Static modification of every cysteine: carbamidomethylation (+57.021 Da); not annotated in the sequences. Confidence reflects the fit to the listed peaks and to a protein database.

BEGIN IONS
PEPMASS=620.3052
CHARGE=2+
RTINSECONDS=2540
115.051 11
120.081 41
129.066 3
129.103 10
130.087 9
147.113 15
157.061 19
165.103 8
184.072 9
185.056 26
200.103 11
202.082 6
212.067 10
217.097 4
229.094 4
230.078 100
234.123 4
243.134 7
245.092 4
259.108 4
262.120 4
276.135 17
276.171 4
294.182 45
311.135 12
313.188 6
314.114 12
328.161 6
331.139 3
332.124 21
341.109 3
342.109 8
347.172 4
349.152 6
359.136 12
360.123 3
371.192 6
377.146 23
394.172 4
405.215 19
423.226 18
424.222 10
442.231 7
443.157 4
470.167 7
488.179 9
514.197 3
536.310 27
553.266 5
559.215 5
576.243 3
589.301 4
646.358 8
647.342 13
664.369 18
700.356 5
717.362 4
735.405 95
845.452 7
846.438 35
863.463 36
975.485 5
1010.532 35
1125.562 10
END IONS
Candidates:
- NN(+0.98)FQAQLEFK	probable, 95%
PTMs: deamidation on N2 | Molecular formula: C56H82N14O18 | Bond coverage: 9 of 9 | Source protein: Oxysterol-binding protein-related protein 5 (OSBPL5, Q9H0X9) | Protein positions: 562-571 | Organism: Homo sapiens | Order not fixed by the main ion series: none
Peak labels: y1 (147.113) | y2 (294.182) | y3 (423.226) | y4 (536.310) | y5 (664.369) | y6 (735.405) | y7 (863.463) | y8 (1010.532) | y9 (1125.562) | b2 (230.078) | b3 (377.146) | b5 (576.243) | y1-H2O (129.103) | y1-NH3 (130.087) | y2-H2O (276.171) | y3-H2O (405.215) | y5-H2O (646.358) | y5-NH3 (647.342) | y7-H2O (845.452) | y7-NH3 (846.438) | b2-H2O (212.067) | b3-H2O (359.136) | b3-NH3 (360.123) | b4-NH3 (488.179) | b5-NH3 (559.215) | a2 (202.082) | a3 (349.152) | internal QA (200.103) | internal LE (243.134) | internal FQ (276.135) | internal AQL (313.188) | internal QAQ (328.161) | internal FQA (347.172) | internal QLE (371.192) | internal AQLE (442.231) | immonium F (120.081)

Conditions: Source organism: Homo sapiens. Digestion was done with trypsin. Fragmentation used: HCD.